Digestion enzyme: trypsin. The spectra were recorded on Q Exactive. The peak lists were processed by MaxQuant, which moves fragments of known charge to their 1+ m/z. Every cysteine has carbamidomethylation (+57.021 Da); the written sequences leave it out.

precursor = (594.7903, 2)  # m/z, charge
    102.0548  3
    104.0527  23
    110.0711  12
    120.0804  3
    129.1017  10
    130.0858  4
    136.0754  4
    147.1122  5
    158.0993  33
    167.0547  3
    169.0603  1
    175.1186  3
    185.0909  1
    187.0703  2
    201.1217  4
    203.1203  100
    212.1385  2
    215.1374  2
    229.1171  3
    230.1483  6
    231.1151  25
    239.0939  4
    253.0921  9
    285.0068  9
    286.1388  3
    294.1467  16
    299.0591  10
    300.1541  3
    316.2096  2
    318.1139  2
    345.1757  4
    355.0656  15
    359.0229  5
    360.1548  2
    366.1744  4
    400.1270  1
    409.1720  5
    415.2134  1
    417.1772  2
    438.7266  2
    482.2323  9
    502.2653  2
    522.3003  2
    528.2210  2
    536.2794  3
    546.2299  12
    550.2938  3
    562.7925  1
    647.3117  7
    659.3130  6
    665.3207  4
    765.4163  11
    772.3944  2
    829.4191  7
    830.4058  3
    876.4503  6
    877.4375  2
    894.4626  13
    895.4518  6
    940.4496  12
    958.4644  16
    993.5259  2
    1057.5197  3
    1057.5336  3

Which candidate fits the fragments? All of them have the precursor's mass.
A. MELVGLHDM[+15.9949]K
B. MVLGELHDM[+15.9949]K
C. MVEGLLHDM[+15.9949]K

Candidate C: MVEGLLHDM[+15.9949]K. Match counts for b and y ions: 7 for A, 9 for B and 13 for C.

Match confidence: 0.99
Fragment ions: imm E (102.0548) | imm M (104.0527) | imm H (110.0711) | y1-H2O (129.1017) | y1-NH3 (130.0858) | y1 (147.1122) | int(EG-H2O) (169.0603) | int(EG) (187.0703) | int(VE-CO) (201.1217) | a2 (203.1203) | int(VE) (229.1171) | y2-CH4SO (230.1483) | b2 (231.1151) | int(HD) (253.0921) | int(VEG) (286.1388) | y2 (294.1467) | int(EGL) (300.1541) | y3-CH4SO (345.1757) | b3 (360.1548) | int(LHD) (366.1744) | int(HDM[+15.9949]) (400.1270) | y3 (409.1720) | y7++ (415.2134) | b4 (417.1772) | y4-CH4SO (482.2323) | y4-H2O (528.2210) | y4 (546.2299) | precursor-CH4SO++ (562.7925) | y5 (659.3130) | y7-CH4SO (765.4163) | y6 (772.3944) | y7 (829.4191) | y8-CH4SO (894.4626) | y8-H2O (940.4496) | y8 (958.4644) | y9-CH4SO (993.5259) | y9 (1057.5336)